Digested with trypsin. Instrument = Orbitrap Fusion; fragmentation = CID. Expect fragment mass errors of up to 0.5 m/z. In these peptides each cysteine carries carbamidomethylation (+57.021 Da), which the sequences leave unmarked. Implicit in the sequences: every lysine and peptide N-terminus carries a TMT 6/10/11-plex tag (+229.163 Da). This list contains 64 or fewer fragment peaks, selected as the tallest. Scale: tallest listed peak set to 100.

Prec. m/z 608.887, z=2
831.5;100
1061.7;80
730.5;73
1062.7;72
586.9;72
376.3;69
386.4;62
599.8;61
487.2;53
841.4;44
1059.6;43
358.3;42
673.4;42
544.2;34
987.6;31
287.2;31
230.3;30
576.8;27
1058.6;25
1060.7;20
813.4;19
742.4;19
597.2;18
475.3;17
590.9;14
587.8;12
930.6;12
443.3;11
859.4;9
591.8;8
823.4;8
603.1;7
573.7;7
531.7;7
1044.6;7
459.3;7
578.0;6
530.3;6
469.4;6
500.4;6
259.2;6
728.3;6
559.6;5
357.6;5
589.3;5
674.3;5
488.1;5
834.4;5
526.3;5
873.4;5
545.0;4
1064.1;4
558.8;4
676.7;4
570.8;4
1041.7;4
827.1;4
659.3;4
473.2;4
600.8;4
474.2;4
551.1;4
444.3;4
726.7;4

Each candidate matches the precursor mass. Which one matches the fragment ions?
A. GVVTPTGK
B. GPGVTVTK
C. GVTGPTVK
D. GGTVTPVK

C. Matched ions (b and y): 6 for A, 5 for B, 13 for C and 10 for D.

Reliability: very high
Assigned peaks: 831.5 [y6] | 730.5 [y5] | 376.3 [y1] | 386.4 [b2] | 599.8 [p-H2O++] | 487.2 [b3] | 841.4 [b7] | 358.3 [a2 or y1-H2O] | 673.4 [y4] | 544.2 [b4] | 287.2 [b1] | 813.4 [y6-H2O or a7] | 742.4 [b6] | 475.3 [y2] | 930.6 [y7] | 823.4 [b7-H2O] | 459.3 [a3] | 469.4 [b3-H2O] | 259.2 [a1] | 674.3 [y4 iso1] | 488.1 [b3 iso1] | 526.3 [b4-H2O]